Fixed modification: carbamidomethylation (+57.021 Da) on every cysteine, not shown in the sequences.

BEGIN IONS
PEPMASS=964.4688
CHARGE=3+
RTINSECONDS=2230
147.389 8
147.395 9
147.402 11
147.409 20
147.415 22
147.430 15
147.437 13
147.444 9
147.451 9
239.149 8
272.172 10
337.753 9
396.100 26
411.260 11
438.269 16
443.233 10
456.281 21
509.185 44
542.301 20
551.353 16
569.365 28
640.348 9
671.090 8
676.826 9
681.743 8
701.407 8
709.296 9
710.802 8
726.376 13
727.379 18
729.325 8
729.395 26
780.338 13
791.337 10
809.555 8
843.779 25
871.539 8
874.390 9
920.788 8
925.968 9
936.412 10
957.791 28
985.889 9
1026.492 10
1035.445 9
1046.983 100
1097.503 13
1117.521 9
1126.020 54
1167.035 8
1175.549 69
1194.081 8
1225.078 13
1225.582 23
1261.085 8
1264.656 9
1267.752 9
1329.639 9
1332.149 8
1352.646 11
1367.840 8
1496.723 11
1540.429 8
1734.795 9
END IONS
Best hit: MPTLVVGTPPTCLGDTPQPCHKNSQR
Est. probability: 0.90
Modified residues: only the fixed ones
Theoretical neutral mass: 2890.3888 Da
Explained intensity: 38%
Measured neutral mass: 2890.385 Da
Interpreted peaks: 1046.983: y18²⁺ | 1175.549: y21²⁺ | 1126.020: y20²⁺ | 1225.582: y22²⁺ iso1 | 542.301: b5 | 1225.078: y22²⁺ | 1097.503: y19²⁺ | 1352.646: y11 | 411.260: internal-PTLV | 1026.492: y8 | 443.233: b4 | 676.826: y11²⁺ | 1117.521: y20-NH3²⁺ | 1332.149: y24²⁺ | 1167.035: y21-NH3²⁺ | 920.788: y25³⁺

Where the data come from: Recorded for this sample: run type: standard. Fragmentation = HCD. The peptides are synthetic standards.